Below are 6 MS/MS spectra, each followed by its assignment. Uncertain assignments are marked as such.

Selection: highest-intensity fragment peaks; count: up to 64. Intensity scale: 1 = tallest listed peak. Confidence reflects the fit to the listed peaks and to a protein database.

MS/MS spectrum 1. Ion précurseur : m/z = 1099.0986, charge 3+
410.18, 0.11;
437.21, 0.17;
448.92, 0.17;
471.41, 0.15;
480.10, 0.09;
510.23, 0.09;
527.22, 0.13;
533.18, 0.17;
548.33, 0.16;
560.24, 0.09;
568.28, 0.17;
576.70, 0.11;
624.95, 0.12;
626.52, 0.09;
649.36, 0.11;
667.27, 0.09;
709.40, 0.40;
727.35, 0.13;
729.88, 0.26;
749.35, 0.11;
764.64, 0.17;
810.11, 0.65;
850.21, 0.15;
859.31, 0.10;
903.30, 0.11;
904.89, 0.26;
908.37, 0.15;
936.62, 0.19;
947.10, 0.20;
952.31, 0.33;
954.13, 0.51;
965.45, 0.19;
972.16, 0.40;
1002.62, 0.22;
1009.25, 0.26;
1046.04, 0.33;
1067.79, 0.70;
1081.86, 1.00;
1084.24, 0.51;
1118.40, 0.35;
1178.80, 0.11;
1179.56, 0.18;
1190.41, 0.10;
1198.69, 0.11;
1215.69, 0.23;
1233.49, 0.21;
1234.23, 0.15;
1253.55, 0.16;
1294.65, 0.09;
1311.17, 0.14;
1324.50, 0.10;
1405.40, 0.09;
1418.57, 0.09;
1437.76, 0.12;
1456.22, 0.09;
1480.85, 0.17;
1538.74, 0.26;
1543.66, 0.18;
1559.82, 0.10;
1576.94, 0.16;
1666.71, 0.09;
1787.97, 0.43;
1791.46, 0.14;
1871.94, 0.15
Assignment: not identified

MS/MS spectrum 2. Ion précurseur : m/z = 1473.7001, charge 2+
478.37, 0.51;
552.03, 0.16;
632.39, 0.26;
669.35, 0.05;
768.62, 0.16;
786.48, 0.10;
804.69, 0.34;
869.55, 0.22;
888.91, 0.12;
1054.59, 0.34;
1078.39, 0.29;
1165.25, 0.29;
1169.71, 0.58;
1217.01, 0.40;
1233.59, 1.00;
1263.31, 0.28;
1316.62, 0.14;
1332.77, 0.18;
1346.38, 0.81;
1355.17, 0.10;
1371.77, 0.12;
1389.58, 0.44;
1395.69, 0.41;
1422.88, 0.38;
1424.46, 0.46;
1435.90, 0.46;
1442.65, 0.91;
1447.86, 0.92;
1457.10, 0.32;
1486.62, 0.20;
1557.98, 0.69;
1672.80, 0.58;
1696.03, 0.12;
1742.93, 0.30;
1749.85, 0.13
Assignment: unknown

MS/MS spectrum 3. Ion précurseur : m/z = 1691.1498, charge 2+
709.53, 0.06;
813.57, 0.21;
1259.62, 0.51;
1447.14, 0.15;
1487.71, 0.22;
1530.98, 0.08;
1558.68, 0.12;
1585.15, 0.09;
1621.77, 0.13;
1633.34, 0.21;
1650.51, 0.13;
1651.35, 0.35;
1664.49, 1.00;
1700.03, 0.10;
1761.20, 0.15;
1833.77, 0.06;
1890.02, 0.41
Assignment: SSSEDDDLDVES[Phospho]DFDDASINSYSVSDGSTSR
Chance of being right: 20%
Alternatives: S[Phospho]SSEDDDLDVESDFDDASINSYSVSDGSTSR (10%); SSS[Phospho]EDDDLDVESDFDDASINSYSVSDGSTSR (10%); SS[Phospho]SEDDDLDVESDFDDASINSYSVSDGSTSR (10%)
Assignments, taking the likeliest candidate: 709.53 = y7; 1259.62 = y12; 1530.98 = y15 +ASI; 1761.20 = y17 +DD; 1621.77 = b14; 1890.02 = y18-H2O; 1447.14 = y27-H3PO4++; 1833.77 = b16-H2O

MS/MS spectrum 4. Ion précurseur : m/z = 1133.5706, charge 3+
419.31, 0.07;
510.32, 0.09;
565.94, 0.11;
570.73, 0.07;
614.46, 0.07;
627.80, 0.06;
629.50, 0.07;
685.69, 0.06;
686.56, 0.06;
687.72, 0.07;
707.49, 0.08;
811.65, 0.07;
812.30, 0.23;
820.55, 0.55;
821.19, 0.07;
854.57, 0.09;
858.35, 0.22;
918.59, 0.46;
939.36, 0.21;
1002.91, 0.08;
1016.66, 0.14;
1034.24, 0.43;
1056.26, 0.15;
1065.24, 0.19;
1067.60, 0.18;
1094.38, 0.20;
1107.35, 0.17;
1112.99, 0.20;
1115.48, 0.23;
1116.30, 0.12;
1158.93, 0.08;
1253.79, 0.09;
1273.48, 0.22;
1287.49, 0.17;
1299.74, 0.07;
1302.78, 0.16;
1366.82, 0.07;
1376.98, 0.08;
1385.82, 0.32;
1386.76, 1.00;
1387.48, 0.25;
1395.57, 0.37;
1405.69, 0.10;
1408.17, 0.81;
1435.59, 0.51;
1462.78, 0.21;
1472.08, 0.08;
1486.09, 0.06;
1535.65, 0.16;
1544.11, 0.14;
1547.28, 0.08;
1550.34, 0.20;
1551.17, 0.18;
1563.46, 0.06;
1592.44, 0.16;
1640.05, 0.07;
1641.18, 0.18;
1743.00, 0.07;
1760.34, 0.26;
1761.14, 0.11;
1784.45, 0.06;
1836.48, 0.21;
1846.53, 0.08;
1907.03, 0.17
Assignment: TPTPSTPGDTQPNTPAPVPPAEDGIKIEENSLK
Chance of being right: 90%
Alternatives: none close
Share of listed intensity explained: 34%
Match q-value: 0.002
Residues the ladder does not order: T1-P2, P4-T6, P7-D9, T10-Q11, P12-T14, P17-V18, P19-A21, E22-D23, G24-E28, E29-K33
Assignments: 565.94 = y10++; 687.72 = y12++ +ED; 820.55 = y15++ +PPA; 918.59 = y17++ +PV; 1907.03 = y18 +A; 1002.91 = y19++ +P; 1158.93 = y22++ +PNT; 1273.48 = y24++ +TQ; 1408.17 = y27++ +PGD; 1550.34 = y30++ +PST; 1034.24 = y30+++; 1067.60 = y31+++ +T; 854.57 = b9; 1395.57 = b14; 1405.69 = b28++

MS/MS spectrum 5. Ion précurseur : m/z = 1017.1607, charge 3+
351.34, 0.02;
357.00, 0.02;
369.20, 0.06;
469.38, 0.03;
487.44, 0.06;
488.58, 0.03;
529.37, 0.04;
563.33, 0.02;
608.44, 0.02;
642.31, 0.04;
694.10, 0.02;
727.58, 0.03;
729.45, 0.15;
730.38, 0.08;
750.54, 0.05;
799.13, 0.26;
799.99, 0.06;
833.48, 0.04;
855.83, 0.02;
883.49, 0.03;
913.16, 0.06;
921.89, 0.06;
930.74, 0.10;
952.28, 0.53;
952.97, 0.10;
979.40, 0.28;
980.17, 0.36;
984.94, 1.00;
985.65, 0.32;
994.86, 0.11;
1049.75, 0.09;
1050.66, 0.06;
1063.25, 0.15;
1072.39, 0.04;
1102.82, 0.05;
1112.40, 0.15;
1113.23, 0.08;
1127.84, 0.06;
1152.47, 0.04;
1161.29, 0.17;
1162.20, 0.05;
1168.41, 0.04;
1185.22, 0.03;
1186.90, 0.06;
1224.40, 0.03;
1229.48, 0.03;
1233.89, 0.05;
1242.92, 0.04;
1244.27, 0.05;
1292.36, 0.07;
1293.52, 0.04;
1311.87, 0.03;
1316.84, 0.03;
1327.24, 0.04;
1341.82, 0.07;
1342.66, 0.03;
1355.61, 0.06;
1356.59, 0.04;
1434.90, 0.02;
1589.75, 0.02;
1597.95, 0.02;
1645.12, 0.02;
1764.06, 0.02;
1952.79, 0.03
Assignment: SLTGKLEPVS[Phospho]PPS[Phospho]PPHTDPELELVPPR
Chance of being right: 95%
Alternatives: none close
Share of listed intensity explained: 60%
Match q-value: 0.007
Residues the ladder does not order: S1-K5, L6-E7, P8-V9, P15-V24, P25-R27
Assignments: 369.20 = y3 +PPR; 750.54 = y13++; 799.13 = y14++ +P; 1764.06 = y15 +S[Phospho]; 979.40 = y17++ +PP; 1063.25 = y18++ +S[Phospho]; 1161.29 = y20++ +PV; 487.44 = b5; 729.45 = b7 +LE; 351.34 = y3-H2O; 833.48 = y15-H3PO4++; 469.38 = b5-H2O; 1355.61 = b13-H3PO4; 952.28 = b18-H3PO4++; 1242.92 = b23-H3PO4++; 1292.36 = b24-H3PO4++; 930.74 = y17-H3PO4++ or y16++; 1049.75 = y9 or b19++; 1112.40 = y19++ or y20-H3PO4++; 984.94 = precursor-H3PO4+++; 730.38 = b7 13C; 1356.59 = b13-H3PO4 13C

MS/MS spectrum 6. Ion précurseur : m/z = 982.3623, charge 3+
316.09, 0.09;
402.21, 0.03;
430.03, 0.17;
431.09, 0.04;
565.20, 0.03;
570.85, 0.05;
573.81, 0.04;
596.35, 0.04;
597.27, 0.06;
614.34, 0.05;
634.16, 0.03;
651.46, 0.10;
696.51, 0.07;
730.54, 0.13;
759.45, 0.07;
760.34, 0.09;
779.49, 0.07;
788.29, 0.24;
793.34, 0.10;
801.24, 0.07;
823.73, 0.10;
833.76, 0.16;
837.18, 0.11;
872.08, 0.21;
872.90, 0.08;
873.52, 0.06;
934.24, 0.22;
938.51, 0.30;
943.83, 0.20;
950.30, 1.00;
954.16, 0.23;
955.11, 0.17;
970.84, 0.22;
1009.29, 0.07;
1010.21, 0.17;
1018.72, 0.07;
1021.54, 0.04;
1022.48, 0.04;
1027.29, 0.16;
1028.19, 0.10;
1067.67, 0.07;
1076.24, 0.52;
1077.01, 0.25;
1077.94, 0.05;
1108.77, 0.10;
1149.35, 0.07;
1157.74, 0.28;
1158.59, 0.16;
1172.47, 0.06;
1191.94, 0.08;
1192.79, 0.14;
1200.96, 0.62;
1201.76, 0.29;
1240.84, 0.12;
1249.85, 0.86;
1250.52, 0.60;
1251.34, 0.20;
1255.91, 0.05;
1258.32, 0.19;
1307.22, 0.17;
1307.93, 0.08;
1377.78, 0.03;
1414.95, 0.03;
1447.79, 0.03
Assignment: EGM[Oxidation]NPSYDEYADS[Phospho]DEDQHDAYLER
Chance of being right: 90%
Alternatives: none close
Share of listed intensity explained: 35%
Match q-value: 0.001
Residues the ladder does not order: E1-N4, Y10-A11, S13-E15, D16-D19, A20-R24
Assignments: 651.46 = y5; 573.81 = y9++; 779.49 = y12++ +S[Phospho]DE; 837.18 = y13++ +D; 954.16 = y15++ +YA; 1018.72 = y16++ +E; 1076.24 = y17++ +D; 1157.74 = y18++ +Y; 1200.96 = y19++ +S; 1249.85 = y20++ +P; 730.54 = y12-H3PO4++; 1108.77 = y18-H3PO4++; 1191.94 = y19-H2O++; 316.09 = b3-H2O; 430.03 = b4-H2O; 614.34 = b6-H2O; 1255.91 = b21-H2O++

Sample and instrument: The sample analysed here came from Homo sapiens. Digestion was done with trypsin. MS2 resolution: low (0.5 m/z tolerance).